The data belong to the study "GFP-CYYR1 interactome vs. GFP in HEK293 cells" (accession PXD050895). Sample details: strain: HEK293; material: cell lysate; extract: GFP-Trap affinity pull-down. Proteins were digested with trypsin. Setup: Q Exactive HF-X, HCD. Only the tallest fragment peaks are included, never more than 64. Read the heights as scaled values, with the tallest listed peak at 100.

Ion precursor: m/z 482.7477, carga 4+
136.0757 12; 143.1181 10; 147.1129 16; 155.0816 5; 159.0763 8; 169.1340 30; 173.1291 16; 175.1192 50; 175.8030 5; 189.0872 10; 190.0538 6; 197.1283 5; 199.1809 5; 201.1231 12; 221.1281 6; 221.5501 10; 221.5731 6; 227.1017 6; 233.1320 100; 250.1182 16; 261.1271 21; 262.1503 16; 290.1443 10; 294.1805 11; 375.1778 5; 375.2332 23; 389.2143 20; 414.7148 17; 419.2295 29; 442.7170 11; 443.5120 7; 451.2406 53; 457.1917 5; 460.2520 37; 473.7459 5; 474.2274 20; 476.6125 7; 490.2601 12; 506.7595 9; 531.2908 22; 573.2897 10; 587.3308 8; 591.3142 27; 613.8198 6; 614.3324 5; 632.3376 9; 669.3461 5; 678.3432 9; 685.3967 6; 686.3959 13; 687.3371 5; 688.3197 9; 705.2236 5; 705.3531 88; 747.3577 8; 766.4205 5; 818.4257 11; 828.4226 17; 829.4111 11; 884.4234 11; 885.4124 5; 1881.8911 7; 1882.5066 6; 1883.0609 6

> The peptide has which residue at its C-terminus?
Arginine (R)

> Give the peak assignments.
y1 +R 175.1192; y2 +D 290.1443; y3 +V 389.2143; y4 +A 460.2520; y5 +A 531.2908; y6 +T 632.3376; y7 +D 747.3577; y8 +H 884.4234; y8^2 442.7170; y9^2 +K 506.7595; y11^2 +TL 613.8198; y12^2 +E 678.3432; b4 474.2274; b5 +V 573.2897; b10^2 591.3142; y6-H2O 614.3324; y12-H2O^2 669.3461; b2-NH3 227.1017; b4-NH3 457.1917

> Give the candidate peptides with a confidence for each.
1. KDTEVETLKHDTAAVDR (99%)

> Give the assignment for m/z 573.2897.
That's b5 at m/z 573.2897, in other words the first 5 residues (KDTEV), charge 1+.